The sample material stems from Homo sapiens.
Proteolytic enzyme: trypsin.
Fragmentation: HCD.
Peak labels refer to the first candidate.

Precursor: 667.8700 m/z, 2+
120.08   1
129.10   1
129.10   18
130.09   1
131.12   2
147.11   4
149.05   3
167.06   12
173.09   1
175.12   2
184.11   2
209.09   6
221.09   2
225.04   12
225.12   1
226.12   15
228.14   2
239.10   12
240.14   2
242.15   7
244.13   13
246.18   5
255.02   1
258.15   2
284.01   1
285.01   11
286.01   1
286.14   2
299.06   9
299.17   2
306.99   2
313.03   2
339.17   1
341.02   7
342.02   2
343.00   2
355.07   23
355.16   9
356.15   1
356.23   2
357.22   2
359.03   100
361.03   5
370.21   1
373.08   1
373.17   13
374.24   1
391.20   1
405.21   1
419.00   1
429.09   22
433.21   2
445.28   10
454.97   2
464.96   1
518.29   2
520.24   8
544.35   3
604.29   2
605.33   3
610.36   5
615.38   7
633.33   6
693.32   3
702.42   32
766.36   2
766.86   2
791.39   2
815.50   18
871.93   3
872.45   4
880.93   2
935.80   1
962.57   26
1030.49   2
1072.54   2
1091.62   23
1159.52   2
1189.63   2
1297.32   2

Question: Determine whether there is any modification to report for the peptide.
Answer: Yes (deamidation on N1).

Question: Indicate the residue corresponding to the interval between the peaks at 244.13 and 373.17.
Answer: The interval measures 129.04 and matches glutamate (E), residue mass 129.04.

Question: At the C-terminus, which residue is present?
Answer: That is lysine (K).

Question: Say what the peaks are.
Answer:
* 147.11 = y1
* 246.18 = y2
* 374.24 = y3
* 445.28 = y4
* 544.35 = y5
* 615.38 = y6
* 702.42 = y7
* 815.50 = y8
* 962.57 = y9
* 1091.62 = y10
* 610.36 = y11 2+
* 244.13 = b2
* 373.17 = b3
* 520.24 = b4
* 633.33 = b5
* 791.39 = b7
* 129.10 = y1-H2O
* 130.09 = y1-NH3
* 356.23 = y3-H2O
* 357.22 = y3-NH3
* 226.12 = b2-H2O
* 355.16 = b3-H2O
* 356.15 = b3-NH3
* 1072.54 = b10-NH3
* 605.33 = a5
* 240.14 = internal SAV-H2O
* 242.15 = internal AVA
* 258.15 = internal SAV
* 299.17 = internal VAQ
* 370.21 = internal AVAQ
* 120.08 = Imm-F

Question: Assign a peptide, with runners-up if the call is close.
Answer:
1. N(+0.98)KEFISAVAQVK [0.99]

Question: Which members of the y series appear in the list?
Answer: y1, y2, y3, y4, y5, y6, y7, y8, y9, y10 and y11.